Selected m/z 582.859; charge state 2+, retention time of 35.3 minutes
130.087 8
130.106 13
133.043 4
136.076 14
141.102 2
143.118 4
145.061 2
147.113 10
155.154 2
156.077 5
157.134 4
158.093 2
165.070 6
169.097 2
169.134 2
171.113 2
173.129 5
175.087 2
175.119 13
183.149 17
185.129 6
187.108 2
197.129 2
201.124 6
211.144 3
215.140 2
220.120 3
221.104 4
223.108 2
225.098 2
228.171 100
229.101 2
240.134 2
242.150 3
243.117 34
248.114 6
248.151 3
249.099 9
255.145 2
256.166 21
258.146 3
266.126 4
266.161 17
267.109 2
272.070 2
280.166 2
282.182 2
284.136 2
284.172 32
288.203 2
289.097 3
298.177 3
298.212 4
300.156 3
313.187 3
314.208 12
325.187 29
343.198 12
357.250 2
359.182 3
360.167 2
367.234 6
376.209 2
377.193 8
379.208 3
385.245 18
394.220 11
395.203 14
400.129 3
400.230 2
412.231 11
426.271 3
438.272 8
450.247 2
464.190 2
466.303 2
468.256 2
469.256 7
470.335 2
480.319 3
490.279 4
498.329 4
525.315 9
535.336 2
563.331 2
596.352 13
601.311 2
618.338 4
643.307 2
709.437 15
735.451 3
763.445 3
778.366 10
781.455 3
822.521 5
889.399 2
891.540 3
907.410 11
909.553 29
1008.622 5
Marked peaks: y1 (147.113), y2 (284.172), y3 (412.231), y4 (525.315), y5 (596.352), y6 (709.437), y7 (822.521), y8 (909.553), y9 (1008.622), b2 (256.166), b3 (343.198), y1-NH3 (130.087), y2-H2O (266.161), y3-H2O (394.220), y3-NH3 (395.203), y8-H2O (891.540), b3-H2O (325.187), b4-H2O (438.272), a2 (228.171), internal LA-CO (157.134), internal VS-H2O (169.097), internal SI-CO (173.129), internal LA (185.129), internal VS (187.108), internal SI (201.124), internal IQ (242.150), internal QH (266.126), internal ILA (298.212), internal AIQ (313.187), internal SIL (314.208), internal IQH (379.208), internal SILA (385.245), internal LAIQ (426.271), internal AIQH (450.247)
ID: (cam)-VVSILAIQHK
Estimated confidence: probable
Modified residues: carbamidomethylation on the N-terminus
Molecular formula: C53H93N15O14
Calculated monoisotopic mass: 1163.7026 Da
Neutral mass: 1163.703 Da

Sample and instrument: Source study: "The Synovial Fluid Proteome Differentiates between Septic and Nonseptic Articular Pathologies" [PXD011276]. Source species: Equus caballus. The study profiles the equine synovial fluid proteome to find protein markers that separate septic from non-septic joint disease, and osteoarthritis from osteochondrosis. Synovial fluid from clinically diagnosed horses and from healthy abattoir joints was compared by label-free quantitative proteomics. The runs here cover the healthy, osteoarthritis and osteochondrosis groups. Sample details: material: synovial fluid; health: osteoarthritis; extract: ProteoMiner low-abundance protein enrichment, on-bead tryptic digest. The peptides result from digestion with trypsin. Analysis was carried out on Q Exactive.